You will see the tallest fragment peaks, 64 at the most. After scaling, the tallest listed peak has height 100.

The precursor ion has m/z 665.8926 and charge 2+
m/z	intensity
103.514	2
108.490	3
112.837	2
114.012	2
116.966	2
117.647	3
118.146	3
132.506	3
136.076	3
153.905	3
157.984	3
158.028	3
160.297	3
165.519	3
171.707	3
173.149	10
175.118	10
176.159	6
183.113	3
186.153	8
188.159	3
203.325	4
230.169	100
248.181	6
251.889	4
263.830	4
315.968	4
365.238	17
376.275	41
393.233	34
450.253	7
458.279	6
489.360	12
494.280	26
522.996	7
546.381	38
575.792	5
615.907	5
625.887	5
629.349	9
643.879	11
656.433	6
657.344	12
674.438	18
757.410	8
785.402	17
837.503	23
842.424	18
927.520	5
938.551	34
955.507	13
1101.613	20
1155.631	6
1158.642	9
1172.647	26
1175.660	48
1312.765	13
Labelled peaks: 230.169 [intact tag], 376.275 [y(1)], 546.381 [y(3)], 938.551 [y(6)], 393.233 [b(1)], 494.280 [b(2)], 837.503 [y(5)], 674.438 [y(4)], 842.424 [b(5)], 785.402 [b(4)], 365.238 [a(1)], 955.507 [b(6)], 489.360 [y(2)], 657.344 [b(3)], 629.349 [a(3)], 757.410 [a(4)], 656.433 [y(4)-H2O], 136.076 [Y immonium]
Top candidate: [TMT6plex]-YTYQGLK[TMT6plex] [99%]
Modified residues: a TMT 6/10/11-plex tag on the N-terminus and a TMT 6/10/11-plex tag on K7 | Theoretical neutral mass: 1329.7698 Da | Error: +0.6 ppm | Bond coverage: 6 of 6 | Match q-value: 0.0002 | Neutral mass: 1329.771 Da | Order taken from the database: none

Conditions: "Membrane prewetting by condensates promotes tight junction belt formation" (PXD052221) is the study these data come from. The sample was sourced from Canis lupus familiaris. Sample conditions: strain: MDCK-II. Proteolytic enzyme: trypsin. The measurements were made on Orbitrap Fusion Lumos.